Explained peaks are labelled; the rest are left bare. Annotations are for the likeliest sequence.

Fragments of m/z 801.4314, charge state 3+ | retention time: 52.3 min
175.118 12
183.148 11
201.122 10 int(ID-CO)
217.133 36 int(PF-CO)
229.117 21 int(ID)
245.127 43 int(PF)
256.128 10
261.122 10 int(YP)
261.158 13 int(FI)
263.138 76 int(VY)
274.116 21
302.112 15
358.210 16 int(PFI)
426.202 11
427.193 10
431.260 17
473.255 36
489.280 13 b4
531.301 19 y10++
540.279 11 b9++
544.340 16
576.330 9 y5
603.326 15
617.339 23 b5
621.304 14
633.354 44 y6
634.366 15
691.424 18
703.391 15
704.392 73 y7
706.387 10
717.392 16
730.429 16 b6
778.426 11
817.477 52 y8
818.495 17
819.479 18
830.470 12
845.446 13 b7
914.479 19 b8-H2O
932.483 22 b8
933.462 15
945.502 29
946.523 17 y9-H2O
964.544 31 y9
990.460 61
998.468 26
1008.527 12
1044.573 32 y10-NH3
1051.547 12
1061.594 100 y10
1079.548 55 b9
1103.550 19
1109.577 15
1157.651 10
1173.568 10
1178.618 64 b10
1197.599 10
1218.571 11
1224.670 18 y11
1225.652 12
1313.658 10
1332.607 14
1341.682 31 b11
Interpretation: KNFVQIDSFVYPFIAGTNTIK
Reliability: 99%
Close rivals: nothing close
Chemical formula: C114H172N26O31; Calculated mass: 2401.2682 Da; Matched intensity: 60%; Backbone bonds with an ion: 13 of 20; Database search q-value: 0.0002; Residues whose order the peaks leave open: K1-V4, T17-K21

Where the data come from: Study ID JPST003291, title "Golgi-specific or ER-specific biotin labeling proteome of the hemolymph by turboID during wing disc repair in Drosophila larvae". Organism: Drosophila melanogaster. Recorded for this sample: material: larval hemolymph; genotype: fat body Mgat2-V5-TurboID (Golgi-targeted); treatment: wing disc ablation. Protein cleavage by trypsin. Instrument used: Q Exactive. Fragmentation used: HCD.